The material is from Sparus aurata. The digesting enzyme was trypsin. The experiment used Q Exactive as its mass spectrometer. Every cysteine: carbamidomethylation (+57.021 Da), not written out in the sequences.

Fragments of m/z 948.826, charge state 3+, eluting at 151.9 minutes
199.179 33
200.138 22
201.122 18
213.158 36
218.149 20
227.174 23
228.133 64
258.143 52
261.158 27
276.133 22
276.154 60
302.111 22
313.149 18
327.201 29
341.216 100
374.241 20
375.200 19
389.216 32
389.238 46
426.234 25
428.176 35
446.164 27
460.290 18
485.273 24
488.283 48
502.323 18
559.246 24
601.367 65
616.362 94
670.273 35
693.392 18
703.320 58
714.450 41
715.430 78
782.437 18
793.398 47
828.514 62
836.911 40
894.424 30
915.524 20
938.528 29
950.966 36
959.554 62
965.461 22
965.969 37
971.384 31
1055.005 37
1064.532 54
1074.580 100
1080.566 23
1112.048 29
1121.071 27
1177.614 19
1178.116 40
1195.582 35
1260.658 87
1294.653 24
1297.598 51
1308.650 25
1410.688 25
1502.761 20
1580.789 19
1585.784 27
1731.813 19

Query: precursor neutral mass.
In daltons, 2843.456, from (m/z − 1.00728) × 3.

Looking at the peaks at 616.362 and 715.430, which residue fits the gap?
The distance between the peaks is 99.068, which fits the residue mass of valine (V), 99.068.

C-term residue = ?
Lysine, written K.

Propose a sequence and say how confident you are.
LVQFLLSNPTNDGGQWDMLVNLIEK 0.99

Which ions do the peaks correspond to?
199.179 → int. LL-CO
200.138 → int. VQ-CO
201.122 → int. LS
213.158 → b(2)
227.174 → int. LL
228.133 → int. VQ
258.143 → y(2)-H2O
261.158 → int. FL
276.133 → int. QF
276.154 → y(2)
302.111 → int. WD
313.149 → int. NPT
327.201 → int. LVN
341.216 → b(3)
374.241 → int. FLL
375.200 → int. VQF
389.216 → int. QFL
389.238 → y(3)
428.176 → int. PTND
460.290 → a(4)
488.283 → b(4)
502.323 → y(4)
601.367 → b(5)
616.362 → y(5)
714.450 → b(6)
715.430 → y(6)
828.514 → y(7)
915.524 → b(8)
959.554 → y(8)
965.461 → y(17) 2+
965.969 → y(17) 2+ isotope
1074.580 → y(9)
1260.658 → y(10)
1502.761 → y(13)
1731.813 → y(15)
Probably mixed in: DGNGFLINLIDSPGHVDFSSEVTAALR, charge 3, m/z 948.81; its peaks: y(10) 1080.566, y(11) 1195.582, y(12) 1294.653, y(15) 1585.784